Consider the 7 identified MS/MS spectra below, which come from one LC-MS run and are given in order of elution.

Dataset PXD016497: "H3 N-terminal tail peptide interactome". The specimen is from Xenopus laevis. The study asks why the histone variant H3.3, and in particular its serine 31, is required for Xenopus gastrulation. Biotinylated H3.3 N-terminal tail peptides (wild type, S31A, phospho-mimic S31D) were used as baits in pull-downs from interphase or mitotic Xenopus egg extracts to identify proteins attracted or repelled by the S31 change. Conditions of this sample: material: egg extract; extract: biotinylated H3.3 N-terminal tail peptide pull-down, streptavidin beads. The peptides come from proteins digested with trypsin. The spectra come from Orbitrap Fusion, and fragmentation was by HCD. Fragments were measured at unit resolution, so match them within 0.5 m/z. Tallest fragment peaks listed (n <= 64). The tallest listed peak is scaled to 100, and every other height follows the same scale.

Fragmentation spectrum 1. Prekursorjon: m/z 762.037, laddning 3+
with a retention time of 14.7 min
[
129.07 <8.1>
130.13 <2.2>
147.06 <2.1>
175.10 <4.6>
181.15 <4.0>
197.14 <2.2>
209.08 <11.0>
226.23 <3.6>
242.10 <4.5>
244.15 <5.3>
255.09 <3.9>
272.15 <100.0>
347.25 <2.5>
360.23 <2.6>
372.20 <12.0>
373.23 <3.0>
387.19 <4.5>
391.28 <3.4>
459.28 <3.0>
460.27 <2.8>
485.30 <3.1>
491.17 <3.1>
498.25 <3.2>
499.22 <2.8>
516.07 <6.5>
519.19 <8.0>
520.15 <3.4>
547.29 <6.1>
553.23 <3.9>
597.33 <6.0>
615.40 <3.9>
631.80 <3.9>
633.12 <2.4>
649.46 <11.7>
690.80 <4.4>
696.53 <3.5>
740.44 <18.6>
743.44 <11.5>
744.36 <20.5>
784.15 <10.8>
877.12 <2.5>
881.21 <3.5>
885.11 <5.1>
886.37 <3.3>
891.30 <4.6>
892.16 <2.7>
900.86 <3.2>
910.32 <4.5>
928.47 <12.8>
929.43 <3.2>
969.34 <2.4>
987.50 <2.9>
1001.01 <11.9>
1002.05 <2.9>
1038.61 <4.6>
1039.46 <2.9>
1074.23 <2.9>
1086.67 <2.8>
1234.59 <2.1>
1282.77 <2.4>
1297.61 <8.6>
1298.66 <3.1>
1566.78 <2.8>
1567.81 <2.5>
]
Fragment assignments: y1 175.10; a2 181.15; b2 209.08; y4 459.28; b6-H2O 553.23; y12++ 649.46; y15++ 784.15; b9 886.37; y17++ 900.86; y8 928.47; y8 iso1 929.43; b10-H2O 969.34; b10 987.50; y20++ 1038.61; y21++ 1074.23; y10 1086.67; y12 1297.61; y12 iso1 1298.66; y15 1566.78; y15 iso1 1567.81
First choice: HASSTSFPATPNSAPKEDLNGR (highly likely)
Neutral mass: 2283.089 Da

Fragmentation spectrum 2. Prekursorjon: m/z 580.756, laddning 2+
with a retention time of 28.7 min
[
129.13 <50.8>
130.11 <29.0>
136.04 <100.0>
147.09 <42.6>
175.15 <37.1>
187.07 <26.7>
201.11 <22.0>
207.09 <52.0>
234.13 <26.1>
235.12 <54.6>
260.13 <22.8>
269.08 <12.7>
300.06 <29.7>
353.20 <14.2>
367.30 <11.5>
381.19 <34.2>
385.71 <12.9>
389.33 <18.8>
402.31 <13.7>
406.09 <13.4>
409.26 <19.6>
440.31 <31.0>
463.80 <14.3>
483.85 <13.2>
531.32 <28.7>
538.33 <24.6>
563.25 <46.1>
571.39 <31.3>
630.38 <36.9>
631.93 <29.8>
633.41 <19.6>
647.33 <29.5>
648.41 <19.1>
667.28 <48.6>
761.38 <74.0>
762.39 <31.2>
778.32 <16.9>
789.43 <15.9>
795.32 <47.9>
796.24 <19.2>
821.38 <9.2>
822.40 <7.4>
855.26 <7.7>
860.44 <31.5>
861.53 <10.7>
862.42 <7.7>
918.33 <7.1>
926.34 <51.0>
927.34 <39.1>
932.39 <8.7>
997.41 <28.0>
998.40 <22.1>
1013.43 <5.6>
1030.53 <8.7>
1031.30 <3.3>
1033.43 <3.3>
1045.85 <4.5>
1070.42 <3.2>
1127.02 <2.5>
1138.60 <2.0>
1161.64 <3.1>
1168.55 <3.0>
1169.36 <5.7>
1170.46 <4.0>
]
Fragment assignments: y1 175.15; a2 207.09; b2 235.12; y6-H2O++ 389.33; y3 409.26; y7++ 463.80; y4 538.33; precursor-H2O++ 571.39; y5 667.28; y6-NH3 778.32; y6 795.32; y6 iso1 796.24; y7 926.34; y8 997.41; y8 iso1 998.40
First choice: YAMQEEFSR (almost certain)
Neutral mass: 1159.497 Da

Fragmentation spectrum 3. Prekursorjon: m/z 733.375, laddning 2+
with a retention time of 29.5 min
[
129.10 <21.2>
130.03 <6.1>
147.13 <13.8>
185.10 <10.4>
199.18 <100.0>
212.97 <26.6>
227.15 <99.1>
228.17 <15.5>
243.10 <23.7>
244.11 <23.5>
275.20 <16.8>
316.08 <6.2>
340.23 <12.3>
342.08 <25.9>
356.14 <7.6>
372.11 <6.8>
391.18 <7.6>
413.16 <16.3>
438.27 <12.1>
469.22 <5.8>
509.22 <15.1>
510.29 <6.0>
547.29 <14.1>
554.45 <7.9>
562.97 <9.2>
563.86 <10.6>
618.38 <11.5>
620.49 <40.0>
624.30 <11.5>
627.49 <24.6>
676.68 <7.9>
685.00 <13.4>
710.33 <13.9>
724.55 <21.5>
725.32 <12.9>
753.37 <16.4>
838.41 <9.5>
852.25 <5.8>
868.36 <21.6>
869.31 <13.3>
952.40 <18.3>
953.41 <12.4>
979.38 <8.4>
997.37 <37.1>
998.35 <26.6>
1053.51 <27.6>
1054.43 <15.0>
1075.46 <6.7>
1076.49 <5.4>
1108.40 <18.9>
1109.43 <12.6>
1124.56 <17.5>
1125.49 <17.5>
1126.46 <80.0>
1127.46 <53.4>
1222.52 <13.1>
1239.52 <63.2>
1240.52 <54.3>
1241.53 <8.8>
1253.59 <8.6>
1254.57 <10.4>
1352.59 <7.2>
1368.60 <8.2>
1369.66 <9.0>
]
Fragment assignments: y1-H2O 129.10; y1 147.13; a2 199.18; b2 227.15; y2 275.20; b3 340.23; y3 438.27; b4 469.22; y4 509.22; y4 iso1 510.29; y9++ 563.86; y10++ 620.49; y5 624.30; y11++ 676.68; precursor-H2O++ 724.55; y6 753.37; y7 868.36; y7 iso1 869.31; y8-H2O 979.38; y8 997.37; y8 iso1 998.35; y9 1126.46; y9 iso1 1127.46; y10-NH3 1222.52; y10 1239.52; y10 iso1 1240.52; y11 1352.59
First choice: LLIEEDEDAYKK (almost certain)
Neutral mass: 1464.735 Da

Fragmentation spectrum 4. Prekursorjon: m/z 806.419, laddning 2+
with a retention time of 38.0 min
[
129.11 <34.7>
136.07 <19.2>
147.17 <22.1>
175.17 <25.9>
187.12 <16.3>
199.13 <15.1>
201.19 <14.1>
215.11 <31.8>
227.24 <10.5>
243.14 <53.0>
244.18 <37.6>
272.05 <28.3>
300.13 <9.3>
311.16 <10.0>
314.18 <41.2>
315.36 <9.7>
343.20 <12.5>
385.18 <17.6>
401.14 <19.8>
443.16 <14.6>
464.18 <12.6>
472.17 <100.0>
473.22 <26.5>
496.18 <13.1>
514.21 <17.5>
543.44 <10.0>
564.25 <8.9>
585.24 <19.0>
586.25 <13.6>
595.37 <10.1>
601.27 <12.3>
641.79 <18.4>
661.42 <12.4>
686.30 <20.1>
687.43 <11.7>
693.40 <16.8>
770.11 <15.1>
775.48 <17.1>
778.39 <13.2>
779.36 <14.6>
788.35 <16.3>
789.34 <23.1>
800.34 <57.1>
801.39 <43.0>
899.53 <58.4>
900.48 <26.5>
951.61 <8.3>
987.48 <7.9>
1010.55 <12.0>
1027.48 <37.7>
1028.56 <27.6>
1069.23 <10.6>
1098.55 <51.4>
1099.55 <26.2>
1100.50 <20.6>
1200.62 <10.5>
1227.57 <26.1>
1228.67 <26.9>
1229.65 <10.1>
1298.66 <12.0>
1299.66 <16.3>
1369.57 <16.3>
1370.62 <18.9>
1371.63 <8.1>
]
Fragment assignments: y1 175.17; a2 215.11; b2 243.14; b3 314.18; b4 385.18; y4 472.17; y4 iso1 473.22; b5-H2O 496.18; b5 514.21; b6 or y5 585.24; y6 686.30; y6 iso1 687.43; y7 800.34; y8 899.53; y8 iso1 900.48; y9 1027.48; y9 iso1 1028.56; y10 1098.55; y10 iso1 1099.55; y11 1227.57; y12 1298.66; y13 1369.57
First choice: LEAAEAQVNTLPAER (almost certain)
Neutral mass: 1610.823 Da

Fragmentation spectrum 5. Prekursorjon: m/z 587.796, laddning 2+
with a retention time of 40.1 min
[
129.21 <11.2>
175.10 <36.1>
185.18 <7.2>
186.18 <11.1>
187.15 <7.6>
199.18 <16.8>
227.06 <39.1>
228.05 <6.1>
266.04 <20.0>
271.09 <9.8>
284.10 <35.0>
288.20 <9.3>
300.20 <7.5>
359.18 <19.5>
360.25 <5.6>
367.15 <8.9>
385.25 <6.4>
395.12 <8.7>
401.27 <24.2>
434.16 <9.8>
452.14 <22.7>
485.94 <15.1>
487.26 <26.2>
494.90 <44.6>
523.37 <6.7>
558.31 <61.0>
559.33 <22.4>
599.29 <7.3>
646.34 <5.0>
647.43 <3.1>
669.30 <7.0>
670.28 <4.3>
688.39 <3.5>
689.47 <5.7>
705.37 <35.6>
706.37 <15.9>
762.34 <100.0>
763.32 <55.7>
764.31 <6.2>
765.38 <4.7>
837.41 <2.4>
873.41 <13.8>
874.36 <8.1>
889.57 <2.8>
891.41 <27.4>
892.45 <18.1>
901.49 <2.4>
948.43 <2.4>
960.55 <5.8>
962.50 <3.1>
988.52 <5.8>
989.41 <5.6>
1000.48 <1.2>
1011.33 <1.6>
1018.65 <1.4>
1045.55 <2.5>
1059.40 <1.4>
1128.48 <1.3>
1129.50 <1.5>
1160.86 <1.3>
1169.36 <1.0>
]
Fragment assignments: y1 175.10; b3-H2O 266.04; b3 284.10; y2 288.20; y3 359.18; y3 iso1 360.25; a4 385.25; b4-H2O 395.12; b5-H2O 452.14; y9-H2O++ 485.94; y4 487.26; y9++ 494.90; y10++ 523.37; y5 558.31; y5 iso1 559.33; b6-H2O 599.29; y6 705.37; y6 iso1 706.37; y7 762.34; y7 iso1 763.32; y8-H2O 873.41; y8 891.41; y8 iso1 892.45; y9 988.52; b10 1000.48; y10 1045.55
First choice: EGPEGFAQAIR (almost certain)
Neutral mass: 1173.577 Da

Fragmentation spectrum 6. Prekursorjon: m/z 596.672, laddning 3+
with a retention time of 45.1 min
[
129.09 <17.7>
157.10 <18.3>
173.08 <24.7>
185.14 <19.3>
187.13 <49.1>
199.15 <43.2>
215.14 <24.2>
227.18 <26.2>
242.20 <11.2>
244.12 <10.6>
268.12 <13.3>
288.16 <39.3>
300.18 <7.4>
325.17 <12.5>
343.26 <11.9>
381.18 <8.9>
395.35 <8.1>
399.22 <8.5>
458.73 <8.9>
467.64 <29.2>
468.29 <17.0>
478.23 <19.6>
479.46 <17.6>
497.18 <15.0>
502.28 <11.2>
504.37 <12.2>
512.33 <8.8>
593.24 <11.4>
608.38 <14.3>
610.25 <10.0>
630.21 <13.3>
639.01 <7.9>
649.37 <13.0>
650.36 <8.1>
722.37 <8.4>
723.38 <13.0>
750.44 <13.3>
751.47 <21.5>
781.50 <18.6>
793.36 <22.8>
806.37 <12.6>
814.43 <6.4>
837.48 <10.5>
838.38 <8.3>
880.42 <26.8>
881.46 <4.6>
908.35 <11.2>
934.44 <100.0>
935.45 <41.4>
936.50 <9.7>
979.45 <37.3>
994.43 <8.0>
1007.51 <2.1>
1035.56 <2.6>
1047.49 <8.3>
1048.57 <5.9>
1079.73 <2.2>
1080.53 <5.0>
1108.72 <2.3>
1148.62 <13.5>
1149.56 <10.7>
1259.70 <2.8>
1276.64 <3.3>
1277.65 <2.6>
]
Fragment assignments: y1-H2O 129.09; a2 199.15; b2 227.18; b4-H2O 381.18; b4 399.22; y8++ or b9-H2O++ 467.64; b5 512.33; y5 608.38; y11++ 639.01; y6 723.38; y14++ 781.50; y7 837.48; y8 934.44; y8 iso1 935.45; y9 1047.49; y10 1148.62; y10 iso1 1149.56; y11-NH3 1259.70; y11 1276.64; y11 iso1 1277.65
First choice: ILATLQTIPNDAAYRK (almost certain)
Neutral mass: 1786.994 Da

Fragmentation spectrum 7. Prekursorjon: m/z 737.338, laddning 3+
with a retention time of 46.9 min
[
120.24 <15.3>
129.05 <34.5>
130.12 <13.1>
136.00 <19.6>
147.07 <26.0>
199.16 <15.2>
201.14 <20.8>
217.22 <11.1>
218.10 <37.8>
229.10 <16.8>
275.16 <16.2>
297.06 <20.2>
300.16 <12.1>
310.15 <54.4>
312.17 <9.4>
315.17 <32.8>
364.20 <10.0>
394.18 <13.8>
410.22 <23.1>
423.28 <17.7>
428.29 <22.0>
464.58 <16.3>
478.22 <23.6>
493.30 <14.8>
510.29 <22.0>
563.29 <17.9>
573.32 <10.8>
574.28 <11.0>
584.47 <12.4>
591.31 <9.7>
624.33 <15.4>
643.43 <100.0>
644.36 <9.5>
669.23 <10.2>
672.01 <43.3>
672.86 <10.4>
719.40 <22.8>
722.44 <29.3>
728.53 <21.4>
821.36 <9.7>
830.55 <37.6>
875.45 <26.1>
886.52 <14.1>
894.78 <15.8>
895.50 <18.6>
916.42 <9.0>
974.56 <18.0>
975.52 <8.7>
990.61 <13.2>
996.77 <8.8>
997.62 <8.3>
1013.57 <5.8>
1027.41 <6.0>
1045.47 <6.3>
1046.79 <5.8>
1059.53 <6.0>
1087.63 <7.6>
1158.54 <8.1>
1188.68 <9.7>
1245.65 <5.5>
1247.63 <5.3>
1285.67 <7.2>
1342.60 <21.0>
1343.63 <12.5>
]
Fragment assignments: imm. F 120.24; y1-H2O 129.05; y1 147.07; y2-NH3 or b2-NH3 201.14; y2 or b2 218.10; b3 275.16; y3-NH3 315.17; b11-H2O++ 574.28; y12++ 672.01; y13++ 722.44; y15++ 830.55; b16++ 875.45; y16++ 894.78; y8 916.42; b18++ or y18++ 996.77; y9-H2O 1027.41; y9 1045.47; y10 1158.54; y11 1245.65; y12 1342.60; y12 iso1 1343.63
First choice: NCGFESETPSLEGLREENAK (almost certain)
Neutral mass: 2208.992 Da